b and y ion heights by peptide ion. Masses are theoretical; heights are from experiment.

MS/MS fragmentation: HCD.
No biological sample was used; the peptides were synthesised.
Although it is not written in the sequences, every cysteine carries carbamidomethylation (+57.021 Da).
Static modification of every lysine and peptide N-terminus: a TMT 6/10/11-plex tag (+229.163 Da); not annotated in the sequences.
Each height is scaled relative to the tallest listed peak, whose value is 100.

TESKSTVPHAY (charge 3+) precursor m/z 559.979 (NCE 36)
182.0812(5.0) "y1",
253.1183(3.0) "y2",
390.1772(3.0) "y3",
452.7788(6.0) "b4^2",
460.2605(2.0) "b2",
487.2299(3.0) "y4",
496.2949(5.0) "b5^2",
546.8187(52.0) "b6^2",
596.3529(100.0) "b7^2",
644.8793(3.0) "b8^2",
713.4088(2.0) "b9^2"

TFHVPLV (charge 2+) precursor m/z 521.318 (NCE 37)
231.1703(17.0) "y2",
328.2231(30.0) "y3",
331.2179(9.0) "b1",
357.7104(14.0) "b4^2",
406.2368(4.0) "b5^2",
427.2915(1.0) "y4",
462.7789(1.0) "b6^2",
478.2863(41.0) "b2",
615.3452(100.0) "b3",
714.4136(29.0) "b4"

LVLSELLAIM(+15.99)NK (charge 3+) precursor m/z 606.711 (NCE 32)
319.1807(24.0) "y3^2",
343.2543(2.0) "b1",
375.7227(21.0) "y4^2",
376.2757(22.0) "y1",
411.2413(5.0) "y5^2",
442.3227(5.0) "b2",
467.7833(2.0) "y6^2",
490.3187(67.0) "y2",
555.4067(9.0) "b3",
637.3541(66.0) "y3",
642.4388(4.0) "b4",
750.4381(31.0) "y4",
771.4814(88.0) "b5",
821.4752(24.0) "y5",
884.5654(100.0) "b6",
934.5593(2.0) "y6",
997.6495(29.0) "b7",
1068.6866(42.0) "b8",
1181.7706(2.0) "b9"

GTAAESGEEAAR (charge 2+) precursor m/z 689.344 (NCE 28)
175.1190(100.0) "y1",
246.1561(5.0) "y2",
287.1917(23.0) "b1",
317.1932(59.0) "y3",
388.2393(23.0) "b2",
446.2358(45.0) "y4",
459.2765(25.0) "b3",
530.3136(29.0) "b4",
632.2998(11.0) "y6",
659.3562(81.0) "b5",
719.3318(64.0) "y7",
746.3882(28.0) "b6",
803.4097(27.0) "b7",
848.3745(15.0) "y8",
919.4116(26.0) "y9",
932.4523(70.0) "b8",
990.4487(36.0) "y10",
1061.4949(72.0) "b9",
1091.4963(23.0) "y11",
1132.5320(41.0) "b10",
1203.5691(47.0) "b11"

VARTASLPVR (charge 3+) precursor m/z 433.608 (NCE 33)
175.1190(83.0) "y1",
186.1237(10.0) "y3^2",
274.1874(2.0) "y2",
278.6920(30.0) "b3^2",
329.2386(6.0) "b1",
364.7345(3.0) "b5^2",
371.2401(45.0) "y3",
400.2757(9.0) "b2",
408.2505(22.0) "b6^2",
464.7925(100.0) "b7^2",
484.3242(13.0) "y4",
485.7932(9.0) "y9^2",
513.3189(47.0) "b8^2",
562.8531(39.0) "b9^2",
571.3562(72.0) "y5",
642.3933(14.0) "y6",
743.4410(11.0) "y7",
815.4937(1.0) "b6",
928.5778(4.0) "b7"

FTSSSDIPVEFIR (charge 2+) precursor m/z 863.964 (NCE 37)
175.1190(38.0) "y1",
288.2030(5.0) "y2",
377.2386(31.0) "b1",
435.2714(27.0) "y3",
478.2863(15.0) "b2",
564.3140(5.0) "y4",
565.3184(10.0) "b3",
652.3503(7.0) "b4",
663.3824(2.0) "y5",
739.3824(5.0) "b5",
760.4352(28.0) "y6",
854.4093(100.0) "b6",
873.5193(80.0) "y7",
967.4934(42.0) "b7",
988.5462(4.0) "y8",
1064.5461(3.0) "b8",
1075.5782(5.0) "y9",
1162.6102(7.0) "y10",
1163.6146(7.0) "b9",
1249.6423(10.0) "y11",
1292.6571(6.0) "b10",
1350.6899(17.0) "y12",
1439.7256(2.0) "b11",
1552.8097(5.0) "b12"

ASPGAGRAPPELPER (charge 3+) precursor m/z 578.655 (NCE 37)
175.1190(61.0) "y1",
301.2073(12.0) "b1",
370.7005(8.0) "y6^2",
388.2393(20.0) "b2",
401.2143(11.0) "y3",
413.7403(64.0) "b7^2",
419.2269(28.0) "y7^2",
449.2588(18.0) "b8^2",
497.7852(3.0) "b9^2",
514.2984(43.0) "y4",
532.7960(1.0) "y9^2",
542.3136(16.0) "b4",
546.3116(2.0) "b10^2",
561.3067(2.0) "y10^2",
596.8253(26.0) "y11^2",
610.8329(100.0) "b11^2",
613.3507(16.0) "b5",
625.3360(3.0) "y12^2",
643.3409(4.0) "y5",
667.3749(47.0) "b12^2",
670.3721(10.0) "b6",
673.8624(16.0) "y13^2",
715.9013(5.0) "b13^2",
717.3784(15.0) "y14^2",
740.3937(28.0) "y6",
780.4226(38.0) "b14^2",
826.4733(1.0) "b7",
837.4465(52.0) "y7",
908.4836(24.0) "y8",
1220.6584(1.0) "b11"

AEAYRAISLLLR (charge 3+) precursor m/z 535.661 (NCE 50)
175.1190(100.0) "y1",
288.2030(13.0) "y2",
301.2073(26.0) "b1",
401.2871(13.0) "y3",
410.7294(18.0) "b5^2",
430.2499(75.0) "b2",
446.2479(7.0) "b6^2",
501.2870(67.0) "b3",
502.7899(8.0) "b7^2",
514.3712(10.0) "y4",
546.3060(24.0) "b8^2",
588.3666(4.0) "y10^2",
601.4032(36.0) "y5",
602.8480(5.0) "b9^2",
664.3503(17.0) "b4",
714.4872(14.0) "y6",
785.5244(22.0) "y7"

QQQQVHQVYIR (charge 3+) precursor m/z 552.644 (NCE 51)
175.1190(100.0) "y1",
288.2030(8.0) "y2",
358.2288(99.0) "b1",
451.2664(12.0) "y3",
486.2874(82.0) "b2",
550.3348(19.0) "y4",
614.3459(50.0) "b3",
678.3933(14.0) "y5",
742.4045(32.0) "b4",
815.4523(10.0) "y6",
841.4730(8.0) "b5"